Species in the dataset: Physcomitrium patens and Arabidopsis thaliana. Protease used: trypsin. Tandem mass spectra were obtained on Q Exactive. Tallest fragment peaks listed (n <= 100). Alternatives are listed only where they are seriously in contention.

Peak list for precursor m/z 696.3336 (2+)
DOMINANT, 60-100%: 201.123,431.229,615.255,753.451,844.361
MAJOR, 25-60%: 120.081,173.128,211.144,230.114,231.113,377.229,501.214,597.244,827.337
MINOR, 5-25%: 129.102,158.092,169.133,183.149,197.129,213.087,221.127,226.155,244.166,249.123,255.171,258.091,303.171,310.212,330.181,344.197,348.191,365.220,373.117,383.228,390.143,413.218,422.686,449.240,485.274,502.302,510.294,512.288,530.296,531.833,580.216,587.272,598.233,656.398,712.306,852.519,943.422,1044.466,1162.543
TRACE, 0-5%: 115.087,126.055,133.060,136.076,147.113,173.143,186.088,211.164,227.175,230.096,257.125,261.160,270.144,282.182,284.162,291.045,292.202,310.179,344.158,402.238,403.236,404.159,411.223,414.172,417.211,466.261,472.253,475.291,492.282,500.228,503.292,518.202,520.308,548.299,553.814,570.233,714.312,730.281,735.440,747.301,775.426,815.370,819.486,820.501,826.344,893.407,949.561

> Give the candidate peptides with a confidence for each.
1. SLFTVPC[Carbamidomethyl]DKNPN 0.99

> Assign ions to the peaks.
133.06 (y1+); 230.11 (y2+); 344.16 (y3+); 472.25 (y4+); 587.27 (y5+); 747.30 (y6+); 844.36 (y7+); 422.69 (y7++); 943.42 (y8+); 1044.47 (y9+); 201.12 (b2+); 348.19 (b3+); 449.24 (b4+); 548.30 (b5+); 1162.54 (b10+); 213.09 (y2-NH3+); 730.28 (y6-NH3+); 826.34 (y7-H2O+); 827.34 (y7-NH3+); 414.17 (y7-NH3++); 330.18 (b3-H2O+); 431.23 (b4-H2O+); 530.30 (b5-H2O+); 173.13 (a2+); 169.13 (internal VP-CO); 197.13 (internal VP); 221.13 (internal FT-CO); 230.10 (internal PC[Carbamidomethyl]-CO); 231.11 (internal FT-H2O); 249.12 (internal FT); 258.09 (internal PC[Carbamidomethyl]); 261.16 (internal LF); 373.12 (internal PC[Carbamidomethyl]D); 404.16 (internal C[Carbamidomethyl]DK); 501.21 (internal PC[Carbamidomethyl]DK); 518.20 (internal C[Carbamidomethyl]DKN); 615.26 (internal PC[Carbamidomethyl]DKN); 712.31 (internal PC[Carbamidomethyl]DKNP); 120.08 (imm. F)

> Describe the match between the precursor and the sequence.
Compared with the calculated m/z (696.3348), the error amounts to -1.8 ppm.

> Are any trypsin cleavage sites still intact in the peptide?
Yes: after K9 (1 in all).

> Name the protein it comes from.
At1g49750 (At1g49750, Q9FXA1, Arabidopsis thaliana), residues 450 to 461.

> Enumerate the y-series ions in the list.
y1, y2, y3, y4, y5, y6, y7, y8 and y9.